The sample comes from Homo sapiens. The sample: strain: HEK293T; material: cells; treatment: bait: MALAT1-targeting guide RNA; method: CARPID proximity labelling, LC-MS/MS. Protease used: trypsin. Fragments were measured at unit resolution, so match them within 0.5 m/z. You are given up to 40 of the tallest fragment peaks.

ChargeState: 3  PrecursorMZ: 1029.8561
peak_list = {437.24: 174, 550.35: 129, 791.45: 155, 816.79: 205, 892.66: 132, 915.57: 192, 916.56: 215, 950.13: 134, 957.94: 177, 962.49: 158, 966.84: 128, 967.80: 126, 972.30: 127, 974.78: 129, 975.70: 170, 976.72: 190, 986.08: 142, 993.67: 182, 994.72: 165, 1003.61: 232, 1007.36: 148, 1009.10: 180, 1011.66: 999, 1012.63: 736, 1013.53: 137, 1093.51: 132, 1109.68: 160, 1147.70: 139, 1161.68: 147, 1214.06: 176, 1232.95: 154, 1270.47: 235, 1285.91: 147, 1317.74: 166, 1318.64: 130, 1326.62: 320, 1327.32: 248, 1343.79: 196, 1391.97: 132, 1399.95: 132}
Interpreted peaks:
y3	437.24
y4	550.35
y6	791.45
y8	962.49
y9	1109.68
y11	1343.79
b16^2+	816.79
b26^2+	1399.95
b9-H2O	915.57
b18^2+ or b9-NH3	916.56
b25^2+ or y11-NH3	1326.62
Peptide candidates:
- GIGTVTFEQSIEAVQAISM(+15.99)FNGQLLFDR | uncertain, 60%
Measured neutral mass: 3086.546 Da